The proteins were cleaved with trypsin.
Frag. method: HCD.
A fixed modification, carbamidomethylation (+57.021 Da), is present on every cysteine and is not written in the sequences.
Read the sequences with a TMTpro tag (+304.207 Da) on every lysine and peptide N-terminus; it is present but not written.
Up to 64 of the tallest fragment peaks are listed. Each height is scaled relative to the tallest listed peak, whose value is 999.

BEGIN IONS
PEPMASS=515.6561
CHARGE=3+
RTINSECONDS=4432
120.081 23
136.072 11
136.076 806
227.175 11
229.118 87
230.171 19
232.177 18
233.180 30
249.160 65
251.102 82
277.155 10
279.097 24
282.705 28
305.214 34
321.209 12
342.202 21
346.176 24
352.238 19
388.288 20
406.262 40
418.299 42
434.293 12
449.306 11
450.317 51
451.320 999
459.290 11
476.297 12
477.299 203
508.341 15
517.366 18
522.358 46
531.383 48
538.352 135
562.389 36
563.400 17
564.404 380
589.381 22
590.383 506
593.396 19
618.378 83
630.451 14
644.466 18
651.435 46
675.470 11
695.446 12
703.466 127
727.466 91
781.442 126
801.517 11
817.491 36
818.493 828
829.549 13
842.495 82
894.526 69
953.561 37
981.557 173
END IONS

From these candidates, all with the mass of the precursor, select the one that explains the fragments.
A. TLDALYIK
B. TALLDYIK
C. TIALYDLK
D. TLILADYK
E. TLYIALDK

B

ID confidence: near certain
Assignments: 136.076 = imm Y, 227.175 = internal-LL, 229.118 = internal-LD, 249.160 = internal-YI-CO, 251.102 = internal-DY-CO, 277.155 = internal-YI, 279.097 = internal-DY, 282.705 = y2++, 305.214 = whole tag, 342.202 = internal-LLD, 406.262 = b1, 434.293 = y1-NH3, 449.306 = a2, 451.320 = y1, 459.290 = b2-H2O, 477.299 = b2, 562.389 = a3, 564.404 = y2, 590.383 = b3, 675.470 = a4, 703.466 = b4, 727.466 = y3, 818.493 = b5, 842.495 = y4, 953.561 = a6, 981.557 = b6